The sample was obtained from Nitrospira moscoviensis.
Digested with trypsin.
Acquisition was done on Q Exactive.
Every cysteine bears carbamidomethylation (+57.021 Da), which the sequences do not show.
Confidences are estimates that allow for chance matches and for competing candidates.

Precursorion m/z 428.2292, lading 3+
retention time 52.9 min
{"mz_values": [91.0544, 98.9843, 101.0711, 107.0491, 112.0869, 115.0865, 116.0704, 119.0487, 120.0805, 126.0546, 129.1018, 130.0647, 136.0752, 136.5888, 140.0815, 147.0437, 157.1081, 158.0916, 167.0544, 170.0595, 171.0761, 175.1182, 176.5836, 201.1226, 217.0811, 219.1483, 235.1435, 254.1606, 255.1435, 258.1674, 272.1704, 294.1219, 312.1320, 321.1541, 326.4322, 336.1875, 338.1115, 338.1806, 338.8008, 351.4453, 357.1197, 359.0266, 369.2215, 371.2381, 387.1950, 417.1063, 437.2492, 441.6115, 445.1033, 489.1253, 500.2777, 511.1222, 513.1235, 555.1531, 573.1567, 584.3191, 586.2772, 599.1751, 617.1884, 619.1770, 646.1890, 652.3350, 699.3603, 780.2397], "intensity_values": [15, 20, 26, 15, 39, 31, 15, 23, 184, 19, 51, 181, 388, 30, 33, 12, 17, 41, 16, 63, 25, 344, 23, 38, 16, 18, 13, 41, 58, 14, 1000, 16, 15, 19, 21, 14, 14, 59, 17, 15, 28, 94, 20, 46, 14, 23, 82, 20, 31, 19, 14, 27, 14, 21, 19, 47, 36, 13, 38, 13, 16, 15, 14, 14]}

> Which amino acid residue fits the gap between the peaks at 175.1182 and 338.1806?
The gap is 163.0624, which matches tyrosine (Y), residue mass 163.0633.

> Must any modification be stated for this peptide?
No modifications to list.

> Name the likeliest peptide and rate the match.
GGIKDDIFVYR
Conf.: 99%

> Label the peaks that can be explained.
m/z 175.1182: y1
m/z 338.1806: y2
m/z 437.2492: y3
m/z 584.3191: y4
m/z 586.2772: b6
m/z 699.3603: b7
m/z 157.1081: y1-H2O
m/z 158.0916: y1-NH3
m/z 321.1541: y2-NH3
m/z 112.0869: imm. R-NH3
m/z 120.0805: imm. F
m/z 136.0752: imm. Y

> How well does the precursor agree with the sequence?
The deviation from the calculated m/z of 428.2312 is -4.6 ppm.

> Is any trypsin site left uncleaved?
Total missed: 1 (after K4).